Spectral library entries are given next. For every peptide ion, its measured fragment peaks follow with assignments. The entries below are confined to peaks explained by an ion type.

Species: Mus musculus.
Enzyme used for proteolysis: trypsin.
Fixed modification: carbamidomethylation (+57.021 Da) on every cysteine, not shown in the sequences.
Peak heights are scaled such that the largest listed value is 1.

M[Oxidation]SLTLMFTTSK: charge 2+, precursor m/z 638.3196
120.081 → 0.31 (immonium F)
129.102 → 0.46 (y1-H2O+)
130.086 → 0.14 (y1-NH3+)
147.112 → 0.27 (y1+)
171.076 → 0.16 (b2-CH4SO+)
187.143 → 0.08 (internal LT-CO)
207.079 → 0.45 (a2+)
215.139 → 0.15 (internal LT)
217.064 → 0.07 (b2-H2O+)
234.145 → 0.26 (y2+)
235.074 → 0.87 (b2+)
284.160 → 0.22 (b3-CH4SO+)
330.148 → 0.13 (b3-H2O+)
335.192 → 0.27 (y3+)
346.178 → 0.07 (internal TLM)
348.158 → 0.43 (b3+)
431.195 → 0.12 (b4-H2O+)
436.240 → 0.40 (y4+)
555.795 → 0.16 (y10-H2O++)
583.307 → 0.51 (y5+)
714.349 → 0.65 (y6+)
827.431 → 0.51 (y7+)
928.481 → 1.00 (y8+)
1041.567 → 0.34 (y9+)
1065.533 → 0.33 (b10-CH4SO+)
1128.592 → 0.19 (y10+)
Certainty: 0.99

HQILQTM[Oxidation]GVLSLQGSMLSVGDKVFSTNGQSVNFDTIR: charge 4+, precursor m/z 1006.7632
101.071 → 0.20 (immonium Q)
110.071 → 0.23 (immonium H)
120.081 → 0.27 (immonium F)
173.128 → 0.20 (internal LS-CO)
175.119 → 0.51 (y1+)
201.123 → 0.30 (internal LS)
242.150 → 0.20 (internal QI)
266.124 → 0.30 (b2+)
379.208 → 0.31 (b3+)
389.250 → 0.60 (y3+)
400.219 → 0.17 (internal VGDK)
425.716 → 0.17 (b7-H2O++)
463.231 → 0.35 (b8++)
492.294 → 0.36 (b4+)
504.274 → 0.41 (y4+)
512.766 → 0.57 (b9++)
569.312 → 0.23 (b10++)
603.818 → 0.31 (b11-H2O++)
612.822 → 0.25 (b11++)
620.351 → 0.51 (b5+)
651.346 → 0.40 (y5+)
721.403 → 0.16 (b6+)
733.388 → 0.20 (b13++)
761.905 → 0.18 (b14++)
762.406 → 0.24 (b14++ isotope)
765.388 → 0.91 (y6+)
864.458 → 0.48 (y7+)
868.434 → 0.31 (b7+)
925.456 → 0.48 (b8+)
951.488 → 1.00 (y8+)
992.995 → 0.17 (y18++)
993.490 → 0.27 (y18++ isotope)
1024.524 → 0.83 (b9+)
1079.547 → 0.18 (y9+)
1086.035 → 0.23 (y20++)
1086.537 → 0.43 (y20++ isotope)
1136.572 → 0.44 (y10+)
1206.627 → 0.28 (b11-H2O+)
1224.637 → 0.24 (b11+)
1250.607 → 0.25 (y11+)
1251.616 → 0.29 (y23++)
1280.136 → 0.27 (y24++)
1280.632 → 0.62 (y24++ isotope)
1335.647 → 0.22 (y25-NH3++)
1337.710 → 0.23 (b12+)
1351.661 → 0.16 (y12+)
1438.687 → 0.25 (y13+)
1444.741 → 0.18 (b27++)
1585.760 → 0.25 (y14+)
1586.765 → 0.31 (y14+ isotope)
Certainty: 0.99

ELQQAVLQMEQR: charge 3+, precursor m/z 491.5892
101.071 → 0.33 (immonium Q)
102.055 → 0.22 (a1+)
104.053 → 0.27 (immonium M)
158.092 → 0.12 (y1-NH3+)
175.119 → 0.57 (y1+)
215.139 → 0.22 (a2+)
225.124 → 0.15 (b2-H2O+)
242.149 → 0.26 (internal LQ)
257.123 → 0.14 (internal QQ)
286.149 → 0.13 (y2-NH3+)
303.177 → 0.48 (y2+)
337.155 → 0.16 (y5-H2O++)
353.180 → 0.26 (b3-H2O+)
432.217 → 0.35 (y3+)
481.240 → 0.29 (b4-H2O+)
499.256 → 0.14 (b4+)
552.277 → 0.41 (b5-H2O+)
563.260 → 1.00 (y4+)
570.284 → 0.40 (b5+)
651.342 → 0.10 (b6-H2O+)
673.307 → 0.14 (y5-H2O+)
674.292 → 0.45 (y5-NH3+)
691.318 → 0.74 (y5+)
804.402 → 0.50 (y6+)
Certainty: 0.99

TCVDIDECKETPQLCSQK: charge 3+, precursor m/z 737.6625
101.071 → 0.06 (immonium Q)
129.102 → 0.25 (y1-H2O+)
130.086 → 0.04 (y1-NH3+)
133.043 → 0.13 (immonium C(cam))
147.113 → 0.09 (y1+)
201.124 → 0.09 (internal DI-CO)
226.118 → 0.07 (internal PQ)
229.118 → 0.04 (internal DI)
232.111 → 0.20 (internal CV-CO)
234.090 → 0.25 (a2+)
244.075 → 0.05 (b2-H2O+)
245.077 → 0.05 (internal DE)
258.144 → 0.04 (y2-NH3+)
260.106 → 0.06 (internal CV)
262.085 → 1.00 (b2+)
275.171 → 0.06 (y2+)
289.133 → 0.11 (internal CK)
339.201 → 0.04 (internal PQL)
344.146 → 0.05 (internal DID)
361.155 → 0.10 (b3+)
362.203 → 0.17 (y3+)
375.133 → 0.08 (internal CVD)
405.109 → 0.07 (internal DEC)
430.716 → 0.11 (y7++)
443.214 → 0.05 (internal VDID)
473.188 → 0.06 (internal DIDE)
476.182 → 0.16 (b4+)
519.224 → 0.05 (internal CKET)
522.234 → 0.26 (y4+)
635.318 → 0.18 (y5+)
689.825 → 0.13 (y11++)
745.334 → 0.05 (y12-H2O++)
754.347 → 0.06 (y12++)
811.860 → 0.22 (y13++)
843.401 → 0.05 (y7-NH3+)
860.427 → 0.84 (y7+)
868.403 → 0.18 (y14++)
916.917 → 0.05 (y15-H2O++)
917.410 → 0.09 (y15-NH3++)
925.918 → 0.42 (y15++)
961.473 → 0.27 (y8+)
966.444 → 0.06 (y16-H2O++)
975.450 → 0.49 (y16++)
1055.468 → 0.05 (y17++)
1090.510 → 0.34 (y9+)
1218.610 → 0.10 (y10+)
1378.636 → 0.07 (y11+)
Certainty: 0.99